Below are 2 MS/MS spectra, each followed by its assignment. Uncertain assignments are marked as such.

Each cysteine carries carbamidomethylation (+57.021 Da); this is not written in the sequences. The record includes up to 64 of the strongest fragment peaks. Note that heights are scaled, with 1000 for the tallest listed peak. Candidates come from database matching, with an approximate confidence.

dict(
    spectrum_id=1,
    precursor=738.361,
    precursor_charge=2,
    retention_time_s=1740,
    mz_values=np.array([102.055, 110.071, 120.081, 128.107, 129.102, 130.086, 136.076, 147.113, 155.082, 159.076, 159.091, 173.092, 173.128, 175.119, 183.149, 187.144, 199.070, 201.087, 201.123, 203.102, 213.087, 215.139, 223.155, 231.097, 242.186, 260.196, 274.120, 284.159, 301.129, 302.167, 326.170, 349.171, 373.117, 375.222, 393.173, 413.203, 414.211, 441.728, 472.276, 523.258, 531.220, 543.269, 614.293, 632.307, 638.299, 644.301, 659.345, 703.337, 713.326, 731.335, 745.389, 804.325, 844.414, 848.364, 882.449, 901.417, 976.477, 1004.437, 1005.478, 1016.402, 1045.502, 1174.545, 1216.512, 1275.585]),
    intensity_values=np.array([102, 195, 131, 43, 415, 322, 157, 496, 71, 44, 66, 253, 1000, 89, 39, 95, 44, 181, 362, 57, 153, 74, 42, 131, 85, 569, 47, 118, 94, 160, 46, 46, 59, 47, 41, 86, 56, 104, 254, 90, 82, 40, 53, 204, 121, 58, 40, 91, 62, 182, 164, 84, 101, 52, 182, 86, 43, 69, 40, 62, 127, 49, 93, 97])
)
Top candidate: SLTEYHICPDLK (possible, 50%); or SITEYHICPDLK (possible, 50%)
The sequence fits with Ile and with Leu.
Explained peaks (first sequence):
ion	m/z
imm. E	102.055
imm. H	110.071
y1-H2O	129.102
y1-NH3	130.086
imm. Y	136.076
y1	147.113
a2	173.128
LT-CO internal	187.144
b2	201.123
TE-CO internal	203.102
PD internal	213.087
LT internal	215.139
TE internal	231.097
y2-H2O	242.186
y2	260.196
IC internal	274.120
b3-H2O	284.159
YH internal	301.129
b3	302.167
PDL internal	326.170
CPD internal	373.117
y3	375.222
b4-H2O	413.203
YHI internal	414.211
y7++	441.728
y4	472.276
y8++	523.258
TEYH internal	531.220
y5-H2O	614.293
y5	632.307
y10++	638.299
a6	703.337
b6-H2O	713.326
b6	731.335
y6	745.389
b7	844.414
y7	882.449
b8	1004.437
y8	1045.502
y9	1174.545
b10	1216.512
y10	1275.585

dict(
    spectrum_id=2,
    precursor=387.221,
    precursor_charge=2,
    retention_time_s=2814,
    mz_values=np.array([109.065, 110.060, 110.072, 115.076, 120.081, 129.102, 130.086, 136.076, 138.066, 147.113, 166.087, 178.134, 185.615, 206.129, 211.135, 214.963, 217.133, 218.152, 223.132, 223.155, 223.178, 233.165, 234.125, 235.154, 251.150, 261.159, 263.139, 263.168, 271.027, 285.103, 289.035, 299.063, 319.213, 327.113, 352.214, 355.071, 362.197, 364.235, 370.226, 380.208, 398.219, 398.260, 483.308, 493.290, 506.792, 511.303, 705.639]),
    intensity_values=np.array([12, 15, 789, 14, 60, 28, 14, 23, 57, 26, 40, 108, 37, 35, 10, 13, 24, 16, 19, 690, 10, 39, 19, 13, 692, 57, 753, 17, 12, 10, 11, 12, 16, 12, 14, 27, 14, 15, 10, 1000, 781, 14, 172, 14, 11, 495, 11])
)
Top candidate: HIFSAAK (likely, 65%); or anything else (unlikely, 35%)
Explained peaks:
ion	m/z
imm. H	110.072
imm. F	120.081
y1-H2O	129.102
y1-NH3	130.086
y1	147.113
y2	218.152
a2	223.155
IF-CO internal	233.165
b4-H2O++	234.125
b2	251.150
IF internal	261.159
a3	370.226
b3-H2O	380.208
b3	398.219

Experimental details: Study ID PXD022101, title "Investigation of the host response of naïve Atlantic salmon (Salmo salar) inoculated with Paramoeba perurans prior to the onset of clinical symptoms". The sample was obtained from Salmo salar. Enzymatic digestion was performed using trypsin. The instrument was Q Exactive, and the fragmentation method was HCD.